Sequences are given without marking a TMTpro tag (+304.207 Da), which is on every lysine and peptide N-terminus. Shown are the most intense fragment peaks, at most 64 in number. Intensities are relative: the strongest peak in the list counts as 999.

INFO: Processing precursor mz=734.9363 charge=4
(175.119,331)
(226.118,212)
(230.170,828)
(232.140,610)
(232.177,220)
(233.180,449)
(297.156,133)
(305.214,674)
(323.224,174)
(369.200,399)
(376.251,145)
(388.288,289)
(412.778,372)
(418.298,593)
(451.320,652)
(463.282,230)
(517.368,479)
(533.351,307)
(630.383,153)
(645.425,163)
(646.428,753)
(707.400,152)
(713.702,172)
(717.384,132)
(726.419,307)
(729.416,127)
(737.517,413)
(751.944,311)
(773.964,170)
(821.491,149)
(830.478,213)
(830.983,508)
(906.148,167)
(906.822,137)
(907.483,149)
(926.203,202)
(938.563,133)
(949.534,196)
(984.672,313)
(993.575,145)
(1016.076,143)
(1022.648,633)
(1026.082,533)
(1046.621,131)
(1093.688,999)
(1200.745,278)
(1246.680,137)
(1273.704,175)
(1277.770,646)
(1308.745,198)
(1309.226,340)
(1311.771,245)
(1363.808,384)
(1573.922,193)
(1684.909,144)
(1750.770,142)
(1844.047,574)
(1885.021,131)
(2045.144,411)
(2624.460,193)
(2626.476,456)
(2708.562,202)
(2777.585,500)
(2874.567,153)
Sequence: KSPTAPSPQAYSETKK
Assignment confidence: firm
Theoretical neutral mass: 2935.7125 Da; Precursor mass error: +1.2 ppm; Explained intensity: 35%; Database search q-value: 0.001; Precursor neutral mass: 2935.716 Da
Ion assignments:
(175.119,331) = unassigned
(226.118,212) = unassigned
(230.170,828) = unassigned
(232.140,610) = unassigned
(232.177,220) = unassigned
(233.180,449) = unassigned
(297.156,133) = PQA internal
(305.214,674) = whole tag
(323.224,174) = unassigned
(369.200,399) = unassigned
(376.251,145) = unassigned
(388.288,289) = unassigned
(412.778,372) = b2++
(418.298,593) = unassigned
(451.320,652) = y1
(463.282,230) = unassigned
(517.368,479) = unassigned
(533.351,307) = unassigned
(630.383,153) = b7-H2O++
(645.425,163) = unassigned
(646.428,753) = unassigned
(707.400,152) = unassigned
(713.702,172) = unassigned
(717.384,132) = unassigned
(726.419,307) = unassigned
(729.416,127) = unassigned
(737.517,413) = b1
(751.944,311) = b9++
(773.964,170) = unassigned
(821.491,149) = unassigned
(830.478,213) = y9++
(830.983,508) = unassigned
(906.148,167) = unassigned
(906.822,137) = unassigned
(907.483,149) = unassigned
(926.203,202) = unassigned
(938.563,133) = unassigned
(949.534,196) = y12-NH3++
(984.672,313) = y3
(993.575,145) = unassigned
(1016.076,143) = unassigned
(1022.648,633) = b4
(1026.082,533) = unassigned
(1046.621,131) = unassigned
(1093.688,999) = b5
(1200.745,278) = y5
(1246.680,137) = unassigned
(1273.704,175) = unassigned
(1277.770,646) = b7
(1308.745,198) = unassigned
(1309.226,340) = unassigned
(1311.771,245) = unassigned
(1363.808,384) = y6
(1573.922,193) = b10
(1684.909,144) = unassigned
(1750.770,142) = unassigned
(1844.047,574) = y11
(1885.021,131) = unassigned
(2045.144,411) = unassigned
(2624.460,193) = unassigned
(2626.476,456) = unassigned
(2708.562,202) = unassigned
(2777.585,500) = unassigned
(2874.567,153) = unassigned

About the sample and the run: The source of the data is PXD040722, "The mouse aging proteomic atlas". Species: Mus musculus. Sample details: strain: C57BL/6J; genotype: wild type; mixed in run: ages 6, 15, 24 and 30 months. The protein sample was treated with trypsin for digestion. The data come from Orbitrap Fusion Lumos.